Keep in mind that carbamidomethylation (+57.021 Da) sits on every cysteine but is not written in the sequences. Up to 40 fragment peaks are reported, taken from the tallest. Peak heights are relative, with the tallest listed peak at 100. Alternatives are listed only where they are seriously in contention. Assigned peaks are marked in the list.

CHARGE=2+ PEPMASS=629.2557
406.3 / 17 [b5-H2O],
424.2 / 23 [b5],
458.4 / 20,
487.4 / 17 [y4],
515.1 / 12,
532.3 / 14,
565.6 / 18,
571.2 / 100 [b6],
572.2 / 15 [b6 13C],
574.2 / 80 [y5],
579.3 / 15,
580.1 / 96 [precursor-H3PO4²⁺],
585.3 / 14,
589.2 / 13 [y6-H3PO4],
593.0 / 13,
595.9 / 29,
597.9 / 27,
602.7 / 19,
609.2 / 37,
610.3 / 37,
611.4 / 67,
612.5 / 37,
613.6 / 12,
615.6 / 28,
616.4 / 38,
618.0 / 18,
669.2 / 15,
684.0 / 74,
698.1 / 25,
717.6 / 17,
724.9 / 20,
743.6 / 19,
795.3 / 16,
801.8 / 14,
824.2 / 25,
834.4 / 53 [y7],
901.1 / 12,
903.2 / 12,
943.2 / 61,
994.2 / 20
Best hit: [Gln->pyro-Glu]-QPGSAFISATS[Phospho]E
Assignment confidence: moderate
Runners-up: [Gln->pyro-Glu]-QPGSAFIS[Phospho]ATSE [very weak]; [Gln->pyro-Glu]-QPGSAFISAT[Phospho]SE [very weak]
Too few site-determining ions to place the modification firmly.
Neutral mass: 1256.497 Da

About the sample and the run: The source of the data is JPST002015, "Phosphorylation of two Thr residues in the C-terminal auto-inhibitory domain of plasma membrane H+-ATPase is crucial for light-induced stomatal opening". Source organism: Arabidopsis thaliana. The proteins were cleaved with trypsin. Instrument | LTQ Orbitrap. MS2 resolution: low (0.5 m/z tolerance).